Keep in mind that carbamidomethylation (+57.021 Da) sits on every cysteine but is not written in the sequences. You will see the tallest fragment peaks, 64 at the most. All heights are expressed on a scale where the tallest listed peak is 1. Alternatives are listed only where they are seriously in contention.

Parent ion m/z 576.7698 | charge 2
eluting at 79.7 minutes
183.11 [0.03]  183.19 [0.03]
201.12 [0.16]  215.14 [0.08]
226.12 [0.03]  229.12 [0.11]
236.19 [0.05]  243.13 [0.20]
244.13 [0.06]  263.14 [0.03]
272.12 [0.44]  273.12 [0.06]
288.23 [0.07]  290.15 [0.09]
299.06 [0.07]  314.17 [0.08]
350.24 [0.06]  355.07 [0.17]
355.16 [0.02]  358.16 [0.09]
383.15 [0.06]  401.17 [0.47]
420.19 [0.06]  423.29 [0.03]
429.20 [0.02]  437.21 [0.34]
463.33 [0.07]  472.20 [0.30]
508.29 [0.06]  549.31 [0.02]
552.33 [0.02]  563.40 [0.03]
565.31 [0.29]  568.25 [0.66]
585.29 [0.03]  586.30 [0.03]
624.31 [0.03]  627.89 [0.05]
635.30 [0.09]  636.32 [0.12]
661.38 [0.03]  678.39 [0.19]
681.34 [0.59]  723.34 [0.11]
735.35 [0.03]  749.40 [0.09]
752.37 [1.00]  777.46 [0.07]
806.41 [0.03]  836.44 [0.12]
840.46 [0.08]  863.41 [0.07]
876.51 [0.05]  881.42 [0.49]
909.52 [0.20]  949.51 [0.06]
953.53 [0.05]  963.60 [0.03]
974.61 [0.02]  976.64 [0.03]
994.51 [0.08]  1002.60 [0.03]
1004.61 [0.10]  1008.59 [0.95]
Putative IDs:
  [Carbamyl]-DLEALMFDR [0.99]
PTMs: carbamylation on the N-terminus
Precursor error: -2.7 ppm
Explained intensity: 54%
Bonds covered: 7 of 8
Source protein: Phosphoglucomutase-1 (PGM1, P36871)
Position in protein: 444-452
Protein's organism: Homo sapiens
Observed mass: 1151.525 Da
Marked peaks: y2 +DR (290.15) | y3 +F (437.21) | y4 +M (568.25) | y5 +L (681.34) | y6 +A (752.37) | y7 +E (881.42) | y8 +L (994.51) | b2 +[Carbamyl]-DL (272.12) | b3 +E (401.17) | b4 +A (472.20) | b5 +L (585.29) | y3-17 (420.19) | y6-17 (735.35) | b3-18 (383.15) | a2 (244.13) | int. LE-28 (215.14) | int. LE (243.13)

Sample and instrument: The sample was prepared from Homo sapiens. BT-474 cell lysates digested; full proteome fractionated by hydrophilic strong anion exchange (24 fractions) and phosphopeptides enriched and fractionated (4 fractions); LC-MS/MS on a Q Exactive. Experimental condition: strain: BT-474; material: cultured breast cancer cells; extract: full proteome, hydrophilic strong anion exchange fractionation; fraction: 19. Digestion protease: trypsin. Acquired with HCD fragmentation.